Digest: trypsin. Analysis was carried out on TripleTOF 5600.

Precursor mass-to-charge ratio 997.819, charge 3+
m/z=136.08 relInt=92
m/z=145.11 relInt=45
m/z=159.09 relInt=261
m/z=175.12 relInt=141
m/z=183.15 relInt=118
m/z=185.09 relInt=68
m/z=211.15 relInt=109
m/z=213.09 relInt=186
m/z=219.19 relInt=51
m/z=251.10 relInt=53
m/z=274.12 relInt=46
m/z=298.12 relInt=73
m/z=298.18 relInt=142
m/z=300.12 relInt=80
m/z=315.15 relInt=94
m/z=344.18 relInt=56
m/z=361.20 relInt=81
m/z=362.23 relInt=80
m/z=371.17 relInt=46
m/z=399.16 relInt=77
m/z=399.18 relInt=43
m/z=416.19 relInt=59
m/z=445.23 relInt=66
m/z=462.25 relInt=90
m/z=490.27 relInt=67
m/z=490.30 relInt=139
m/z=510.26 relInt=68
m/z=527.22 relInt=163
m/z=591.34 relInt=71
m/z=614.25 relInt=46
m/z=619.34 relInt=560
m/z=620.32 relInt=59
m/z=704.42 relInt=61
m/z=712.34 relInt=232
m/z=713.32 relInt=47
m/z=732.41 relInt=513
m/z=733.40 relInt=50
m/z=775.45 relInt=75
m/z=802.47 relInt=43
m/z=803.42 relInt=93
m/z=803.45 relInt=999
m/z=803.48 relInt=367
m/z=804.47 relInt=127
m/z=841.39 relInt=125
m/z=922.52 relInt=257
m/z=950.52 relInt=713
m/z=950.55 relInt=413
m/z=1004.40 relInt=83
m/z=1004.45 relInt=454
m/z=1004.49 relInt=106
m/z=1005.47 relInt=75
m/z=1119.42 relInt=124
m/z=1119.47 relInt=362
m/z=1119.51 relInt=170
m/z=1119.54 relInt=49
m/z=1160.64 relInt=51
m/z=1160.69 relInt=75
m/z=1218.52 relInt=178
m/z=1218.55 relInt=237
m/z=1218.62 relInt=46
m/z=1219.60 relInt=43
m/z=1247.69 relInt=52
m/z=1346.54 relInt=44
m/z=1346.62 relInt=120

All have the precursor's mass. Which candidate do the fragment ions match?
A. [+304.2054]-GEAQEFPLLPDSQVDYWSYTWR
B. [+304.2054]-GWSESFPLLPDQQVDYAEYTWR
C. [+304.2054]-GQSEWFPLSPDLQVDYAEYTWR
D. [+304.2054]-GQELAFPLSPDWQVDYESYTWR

[+304.2054]-GQELAFPLSPDWQVDYESYTWR, candidate D. Ion matches (b and y): 5 for A, 4 for B, 5 for C and 16 for D.

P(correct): 0.99
Ions assigned: 136.08 [imm(Y)], 159.09 [imm(W)], 175.12 [y1], 183.15 [int PL-CO], 185.09 [int SP], 211.15 [int PL], 213.09 [int PD], 251.10 [int SY], 298.18 [int PLS], 300.12 [int SPD], 315.15 [int WQ], 344.18 [y2-NH3], 361.20 [y2], 362.23 [b1], 462.25 [y3], 490.30 [b2], 510.26 [int PLSPD], 527.22 [int PDWQ], 591.34 [a3], 619.34 [b3], 704.42 [a4], 712.34 [y5], 732.41 [b4], 803.45 [b5], 841.39 [y6], 950.52 [b6], 1004.45 [y7], 1119.47 [y8], 1218.55 [y9], 1247.69 [b9], 1346.62 [y10]